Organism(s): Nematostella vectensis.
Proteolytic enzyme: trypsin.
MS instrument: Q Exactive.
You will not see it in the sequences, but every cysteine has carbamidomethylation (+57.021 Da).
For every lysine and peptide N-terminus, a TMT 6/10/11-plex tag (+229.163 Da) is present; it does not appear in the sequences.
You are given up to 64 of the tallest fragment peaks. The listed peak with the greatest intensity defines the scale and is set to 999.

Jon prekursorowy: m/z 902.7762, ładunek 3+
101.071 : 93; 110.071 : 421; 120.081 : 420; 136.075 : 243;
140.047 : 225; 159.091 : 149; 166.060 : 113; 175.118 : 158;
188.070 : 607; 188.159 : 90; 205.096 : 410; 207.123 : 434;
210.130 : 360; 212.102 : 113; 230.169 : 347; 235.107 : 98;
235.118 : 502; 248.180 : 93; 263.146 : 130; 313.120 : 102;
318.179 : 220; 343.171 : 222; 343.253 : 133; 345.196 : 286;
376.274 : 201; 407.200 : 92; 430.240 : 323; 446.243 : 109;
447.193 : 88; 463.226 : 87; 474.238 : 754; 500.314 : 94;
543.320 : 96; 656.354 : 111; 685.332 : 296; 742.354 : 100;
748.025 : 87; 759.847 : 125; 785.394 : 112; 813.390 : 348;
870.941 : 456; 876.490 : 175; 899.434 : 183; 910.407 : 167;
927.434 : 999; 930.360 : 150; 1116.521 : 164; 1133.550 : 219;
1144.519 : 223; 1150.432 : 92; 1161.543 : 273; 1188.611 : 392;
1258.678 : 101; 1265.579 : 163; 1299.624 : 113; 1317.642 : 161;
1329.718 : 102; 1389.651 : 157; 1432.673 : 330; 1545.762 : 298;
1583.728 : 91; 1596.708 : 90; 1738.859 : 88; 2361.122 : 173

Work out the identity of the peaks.
205.096: y(1) | 318.179: y(2) | 1188.611: y(10) | 1317.642: y(11) | 1432.673: y(12) | 1545.762: y(13) | 345.196: b(1) | 474.238: b(2) | 685.332: b(4) | 813.390: b(5) | 927.434: b(6) | 1161.543: b(8) | 1389.651: b(10) | 759.847: b(11)++ | 910.407: b(6)-NH3 | 1144.519: b(8)-NH3 | 446.243: a(2) | 785.394: a(5) | 899.434: a(6) | 1133.550: a(8) | 207.123: internal-PH-CO | 212.102: internal-PN | 235.107: internal-SF | 235.118: internal-PH | 463.226: internal-PHLD | 101.071: imm(Q) | 110.071: imm(H) | 120.081: imm(F) | 159.091: imm(W) | 230.169: tag ion

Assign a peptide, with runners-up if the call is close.
DEPNQNPHLDEPNRPATSFLW
Match probability: 0.99

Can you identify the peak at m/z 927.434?
m/z 927.434 corresponds to b(6), i.e. the first 6 residues (DEPNQN), charge 1+.

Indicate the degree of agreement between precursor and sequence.
The calculated value is m/z 902.7752, and the resulting error is +1.1 ppm.